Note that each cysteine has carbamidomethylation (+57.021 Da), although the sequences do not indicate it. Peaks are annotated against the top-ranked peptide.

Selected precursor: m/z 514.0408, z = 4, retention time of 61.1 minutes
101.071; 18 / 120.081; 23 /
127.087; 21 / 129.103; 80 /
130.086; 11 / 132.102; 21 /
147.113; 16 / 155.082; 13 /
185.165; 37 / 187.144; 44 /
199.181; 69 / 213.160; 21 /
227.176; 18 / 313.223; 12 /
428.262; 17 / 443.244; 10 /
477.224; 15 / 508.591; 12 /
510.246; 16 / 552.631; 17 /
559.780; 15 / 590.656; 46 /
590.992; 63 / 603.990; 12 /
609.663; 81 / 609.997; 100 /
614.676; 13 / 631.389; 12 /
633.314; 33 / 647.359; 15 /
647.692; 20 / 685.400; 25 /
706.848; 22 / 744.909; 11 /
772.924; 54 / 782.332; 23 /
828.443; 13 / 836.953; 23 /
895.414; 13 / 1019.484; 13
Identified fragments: {"147.11": "y1 +K", "772.92": "y14++", "836.95": "y15++ +Q", "590.66": "y16+++ +P", "443.24": "y16++++", "609.66": "y17+++ +G", "647.36": "y18+++ +L", "227.18": "b2 +IL", "129.10": "y1-H2O", "130.09": "y1-NH3", "828.44": "y15-NH3++", "199.18": "a2", "101.07": "imm. Q", "590.99": "y16+++ isotope", "610.00": "y17+++ isotope", "647.69": "y18+++ isotope"}
Possible peptides:
1. ILGPQGNTIKRLQEETGAK: probable, 90%
PTMs: none | Mass error: +0.7 ppm | Bond coverage: 6 of 18 | Residues the ladder does not order: G6-A18

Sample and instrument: The sample was taken from Homo sapiens. Recorded for this sample: strain: K562; material: cytoplasmic fraction; extract: total protein; method: nanoLC-MS/MS Q Exactive Plus, data-dependent; fraction: unfractionated. Digestion protease: trypsin. The data were collected using HCD fragmentation.